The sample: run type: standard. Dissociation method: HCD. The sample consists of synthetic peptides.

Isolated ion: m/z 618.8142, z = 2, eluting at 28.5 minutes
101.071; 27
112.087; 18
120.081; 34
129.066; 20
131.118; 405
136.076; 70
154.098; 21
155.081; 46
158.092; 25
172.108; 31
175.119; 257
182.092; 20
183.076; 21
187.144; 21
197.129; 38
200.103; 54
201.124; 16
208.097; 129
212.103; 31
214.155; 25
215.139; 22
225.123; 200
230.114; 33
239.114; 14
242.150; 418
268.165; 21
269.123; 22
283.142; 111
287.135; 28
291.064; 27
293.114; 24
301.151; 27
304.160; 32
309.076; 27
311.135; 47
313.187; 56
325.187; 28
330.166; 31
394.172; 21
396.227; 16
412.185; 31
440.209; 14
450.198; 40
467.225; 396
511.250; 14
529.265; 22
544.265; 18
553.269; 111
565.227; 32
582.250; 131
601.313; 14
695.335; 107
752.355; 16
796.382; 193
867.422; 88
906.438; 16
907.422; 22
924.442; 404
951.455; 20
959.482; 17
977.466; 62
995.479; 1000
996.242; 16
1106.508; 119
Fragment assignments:
m/z 175.119: y1 +R
m/z 304.160: y2 +E
m/z 467.225: y3 +Y
m/z 582.250: y4 +D
m/z 695.335: y5 +L
m/z 796.382: y6 +T
m/z 867.422: y7 +A
m/z 924.442: y8 +G
m/z 995.479: y9 +A
m/z 242.150: b2 +LQ
m/z 313.187: b3 +A
m/z 158.092: y1-NH3
m/z 287.135: y2-NH3
m/z 450.198: y3-NH3
m/z 565.227: y4-NH3
m/z 906.438: y8-H2O
m/z 907.422: y8-NH3
m/z 977.466: y9-H2O
m/z 1106.508: y10-NH3
m/z 553.269: y10-H2O^2+
m/z 225.123: b2-NH3
m/z 214.155: a2
m/z 129.066: internal-AG
m/z 172.108: internal-QA-CO
m/z 187.144: internal-TL-CO
m/z 197.129: internal-TL-H2O
m/z 200.103: internal-QA
m/z 212.103: internal-GAT-H2O
m/z 215.139: internal-TL
m/z 230.114: internal-GAT
m/z 293.114: internal-YE
m/z 301.151: internal-AGAT
m/z 330.166: internal-TLD
m/z 101.071: Q immonium
m/z 112.087: R-NH3 immonium
m/z 136.076: Y immonium
Candidate: LQAGATLDYER
Assignment confidence: confident, 99%
Lower-ranked matches: none
Calculated monoisotopic mass: 1235.6146 Da; Mass error: -0.6 ppm; Matched intensity: 78%; Bond coverage: 9 of 10; Order taken from the database: L1-Q2